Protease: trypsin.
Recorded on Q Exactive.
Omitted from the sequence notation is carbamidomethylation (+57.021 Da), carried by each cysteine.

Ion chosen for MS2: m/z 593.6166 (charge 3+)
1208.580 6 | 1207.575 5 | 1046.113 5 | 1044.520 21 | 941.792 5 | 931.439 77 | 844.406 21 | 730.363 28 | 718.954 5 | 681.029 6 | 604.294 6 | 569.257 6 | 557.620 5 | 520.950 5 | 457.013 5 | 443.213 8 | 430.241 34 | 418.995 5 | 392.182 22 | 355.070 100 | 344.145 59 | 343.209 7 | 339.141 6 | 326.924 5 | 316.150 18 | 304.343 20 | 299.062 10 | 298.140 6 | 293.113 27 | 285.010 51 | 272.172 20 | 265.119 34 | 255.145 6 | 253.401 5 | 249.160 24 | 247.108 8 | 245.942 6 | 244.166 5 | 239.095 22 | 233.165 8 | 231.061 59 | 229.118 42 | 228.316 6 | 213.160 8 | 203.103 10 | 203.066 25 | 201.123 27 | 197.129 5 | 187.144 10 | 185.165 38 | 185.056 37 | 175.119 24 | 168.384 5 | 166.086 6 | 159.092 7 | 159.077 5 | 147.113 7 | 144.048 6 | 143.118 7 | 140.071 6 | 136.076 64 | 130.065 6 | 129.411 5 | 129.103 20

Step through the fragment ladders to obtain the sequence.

In neutral form, the 3+ precursor at m/z 593.6166 has a mass of 1777.828 Da.

y ladder, read from the C-terminal end, beginning with water plus a proton (19.018):
y1 175.119: +156.101 = R
y2 272.172: +97.053 = P
y3 343.209: +71.037 = A
y4 430.241: +87.032 = S
y6 730.363: +300.122 = a gap, perhaps H + Y, or N + W
y7 844.406: +114.043 = N
y8 931.439: +87.033 = S
y9 1044.520: +113.081 = L/I
y10 1207.575: +163.055 = Y
From the last y ion to the intact peptide (MH+): 571.26 = a gap of unknown composition

b ions in order from the N-terminus, measured from a proton (1.007):
b2 231.061: +230.054 = maybe D + D
b3 344.145: +113.084 = L/I
b4 443.213: +99.068 = V

The complement of y 1207.575 lies 129.05 from b 443.213: E

These steps get as far as [230.054]LVEYLSN[300.122]SAPR, leaving the gaps open. L stands for leucine or isoleucine, which have the same mass.

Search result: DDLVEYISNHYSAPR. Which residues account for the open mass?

230.054: DD, 230.054 by calculation
300.122: HY, 300.122 by calculation
The whole peptide comes to 1777.827 Da, against 1777.828 measured.

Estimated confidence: 99%
Fragment matches: 175.119 = y1 | 272.172 = y2 | 343.209 = y3 | 430.241 = y4 | 730.363 = y6 | 844.406 = y7 | 931.439 = y8 | 1044.520 = y9 | 1207.575 = y10 | 604.294 = y10 2+ | 231.061 = b2 | 344.145 = b3 | 443.213 = b4 | 255.145 = y2-NH3 | 203.066 = a2 | 316.150 = a3 | 159.077 = internal-SA | 185.165 = internal-LV-CO | 201.123 = internal-IS | 213.160 = internal-LV | 229.118 = internal-DL | 265.119 = internal-EY-CO | 293.113 = internal-EY | 339.141 = internal-SNH | 392.182 = internal-VEY | 136.076 = Y immonium | 1208.580 = y10 isotope